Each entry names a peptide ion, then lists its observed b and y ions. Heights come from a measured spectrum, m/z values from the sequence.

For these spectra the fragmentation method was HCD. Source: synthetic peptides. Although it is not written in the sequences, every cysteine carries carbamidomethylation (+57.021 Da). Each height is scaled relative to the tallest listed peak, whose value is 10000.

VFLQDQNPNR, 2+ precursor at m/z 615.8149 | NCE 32
[175.1190, 770] <y1>
[247.1441, 8486] <b2>
[289.1619, 320] <y2>
[360.2282, 941] <b3>
[386.2146, 4485] <y3>
[436.2045, 692] <y7^2+>
[488.2867, 133] <b4>
[492.7465, 1194] <y8^2+>
[500.2576, 2135] <y4>
[566.2807, 262] <y9^2+>
[603.3137, 153] <b5>
[628.3162, 4426] <y5>
[743.3431, 8657] <y6>
[845.4152, 89] <b7>
[871.4017, 9771] <y7>
[984.4857, 10000] <y8>
[1131.5542, 1340] <y9>

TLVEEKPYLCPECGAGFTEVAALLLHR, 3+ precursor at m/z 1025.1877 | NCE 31
[175.1190, 4265] <y1>
[215.1390, 7153] <b2>
[312.1779, 2913] <y2>
[314.2074, 1567] <b3>
[425.2619, 2959] <y3>
[443.2500, 936] <b4>
[538.3460, 3281] <y4>
[572.2926, 1432] <b5>
[651.4301, 2532] <y5>
[722.4672, 5620] <y6>
[793.5043, 9502] <y7>
[892.5727, 6411] <y8>
[920.9724, 4792] <y17^2+>
[960.5037, 1332] <b8>
[1021.6153, 4268] <y9>
[1073.5878, 2693] <b9>
[1122.6630, 10000] <y10>
[1187.5878, 5972] <y21^2+>
[1233.6184, 4841] <b10>
[1251.6353, 1586] <y22^2+>
[1269.7313, 4351] <y11>
[1316.1565, 1059] <y23^2+>
[1326.7528, 8320] <y12>
[1454.8114, 4751] <y14>
[1614.8420, 1440] <y15>

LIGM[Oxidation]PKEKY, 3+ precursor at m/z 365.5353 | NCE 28
[182.0812, 2175] <y1>
[227.1754, 552] <b2>
[284.1969, 57] <b3>
[310.1761, 825] <y2>
[332.6869, 1774] <y5^2+>
[406.2046, 1261] <y6^2+>
[434.7153, 8579] <y7^2+>
[439.2187, 847] <y3>
[491.2573, 6582] <y8^2+>
[567.3137, 538] <y4>
[664.3665, 10000] <y5>
[811.4019, 296] <y6>
[868.4233, 1436] <y7>

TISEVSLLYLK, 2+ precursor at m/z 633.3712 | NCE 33
[147.1128, 3152] <y1>
[215.1390, 6367] <b2>
[260.1969, 1354] <y2>
[302.1711, 545] <b3>
[423.2602, 2661] <y3>
[536.3442, 1626] <y4>
[649.4283, 392] <y5>
[730.3981, 389] <b7>
[736.4603, 2649] <y6>
[835.5287, 1884] <y7>
[964.5714, 1005] <y8>
[1051.6034, 10000] <y9>

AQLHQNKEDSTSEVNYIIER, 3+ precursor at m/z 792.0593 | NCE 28
[175.1190, 2144] <y1>
[200.1030, 3796] <b2>
[304.1616, 1077] <y2>
[313.1870, 994] <b3>
[417.2456, 3289] <y3>
[450.2459, 1841] <b4>
[475.2462, 1144] <b8^2+>
[530.3297, 3643] <y4>
[532.7596, 3005] <b9^2+>
[576.2756, 1910] <b10^2+>
[578.3045, 1208] <b5>
[626.7994, 2693] <b11^2+>
[670.3155, 1554] <b12^2+>
[692.3475, 1370] <b6>
[693.3930, 4355] <y5>
[734.8368, 6372] <b13^2+>
[784.3710, 4856] <b14^2+>
[807.4359, 10000] <y6>
[841.3925, 2428] <b15^2+>
[841.9152, 1617] <y14^2+>
[906.5043, 6914] <y7>
[922.9241, 2603] <b16^2+>
[1031.4955, 3733] <y17^2+>
[1035.5470, 3267] <y8>
[1064.5120, 1466] <b9>
[1088.0375, 1772] <y18^2+>
[1122.5790, 5264] <y9>
[1223.6266, 1528] <y10>